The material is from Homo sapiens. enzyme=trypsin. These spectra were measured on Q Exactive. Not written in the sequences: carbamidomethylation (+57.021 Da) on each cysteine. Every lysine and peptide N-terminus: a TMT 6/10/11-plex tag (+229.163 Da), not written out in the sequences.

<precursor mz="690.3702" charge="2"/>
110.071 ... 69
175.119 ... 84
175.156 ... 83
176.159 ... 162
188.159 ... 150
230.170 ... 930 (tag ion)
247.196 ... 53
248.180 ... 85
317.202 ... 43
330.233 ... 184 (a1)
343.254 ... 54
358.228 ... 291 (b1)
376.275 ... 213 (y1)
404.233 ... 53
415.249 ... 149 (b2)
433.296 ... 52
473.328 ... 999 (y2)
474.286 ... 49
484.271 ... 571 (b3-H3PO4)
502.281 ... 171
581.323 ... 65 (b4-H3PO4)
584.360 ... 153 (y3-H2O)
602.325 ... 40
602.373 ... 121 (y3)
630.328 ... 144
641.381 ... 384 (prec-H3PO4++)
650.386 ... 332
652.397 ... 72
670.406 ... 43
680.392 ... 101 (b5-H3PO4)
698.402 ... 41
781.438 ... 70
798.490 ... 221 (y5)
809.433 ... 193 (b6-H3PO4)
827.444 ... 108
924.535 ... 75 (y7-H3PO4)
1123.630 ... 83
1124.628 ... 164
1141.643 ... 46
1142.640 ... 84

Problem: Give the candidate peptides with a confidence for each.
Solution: QGS[Phospho]PVEPK (confidence 0.99)